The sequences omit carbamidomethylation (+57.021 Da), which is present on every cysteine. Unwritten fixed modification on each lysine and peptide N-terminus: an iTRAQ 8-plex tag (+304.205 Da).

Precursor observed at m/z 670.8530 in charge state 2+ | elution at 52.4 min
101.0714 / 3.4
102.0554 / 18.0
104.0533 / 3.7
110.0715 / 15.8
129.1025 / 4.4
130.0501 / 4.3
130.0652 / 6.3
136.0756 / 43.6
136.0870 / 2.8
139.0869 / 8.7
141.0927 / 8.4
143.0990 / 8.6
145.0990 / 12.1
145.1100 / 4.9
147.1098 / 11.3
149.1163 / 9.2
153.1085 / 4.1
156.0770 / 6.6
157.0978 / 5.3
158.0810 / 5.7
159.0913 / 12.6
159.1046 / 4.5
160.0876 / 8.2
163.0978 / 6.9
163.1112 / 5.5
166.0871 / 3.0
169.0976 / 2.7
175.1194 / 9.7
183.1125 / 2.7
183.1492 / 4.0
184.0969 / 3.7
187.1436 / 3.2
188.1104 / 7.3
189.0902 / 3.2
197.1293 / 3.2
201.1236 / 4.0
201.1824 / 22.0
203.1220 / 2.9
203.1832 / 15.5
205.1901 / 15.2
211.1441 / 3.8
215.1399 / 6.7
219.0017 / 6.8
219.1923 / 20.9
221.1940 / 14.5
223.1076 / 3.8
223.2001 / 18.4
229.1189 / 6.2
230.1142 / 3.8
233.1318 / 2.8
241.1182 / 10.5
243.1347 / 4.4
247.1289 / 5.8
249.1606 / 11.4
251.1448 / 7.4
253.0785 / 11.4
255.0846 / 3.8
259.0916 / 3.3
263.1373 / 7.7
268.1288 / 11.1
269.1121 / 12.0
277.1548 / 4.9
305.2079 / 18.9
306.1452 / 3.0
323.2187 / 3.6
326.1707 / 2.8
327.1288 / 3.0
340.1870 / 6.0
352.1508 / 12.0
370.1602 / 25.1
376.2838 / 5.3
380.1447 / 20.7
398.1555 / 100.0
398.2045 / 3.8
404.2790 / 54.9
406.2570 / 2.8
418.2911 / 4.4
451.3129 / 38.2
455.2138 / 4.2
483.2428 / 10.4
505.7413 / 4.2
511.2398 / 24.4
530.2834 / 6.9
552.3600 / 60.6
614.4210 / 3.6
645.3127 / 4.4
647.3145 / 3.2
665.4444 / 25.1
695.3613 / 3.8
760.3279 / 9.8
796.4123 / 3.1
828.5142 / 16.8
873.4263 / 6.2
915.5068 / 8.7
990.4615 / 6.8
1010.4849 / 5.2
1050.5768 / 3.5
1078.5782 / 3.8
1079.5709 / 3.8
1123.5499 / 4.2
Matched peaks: -
Candidates, best first: no peptide assigned

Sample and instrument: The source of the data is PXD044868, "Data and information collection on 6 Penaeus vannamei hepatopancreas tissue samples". Sample organism: Penaeus vannamei. Proteolysis: trypsin. MS instrument: Q Exactive HF.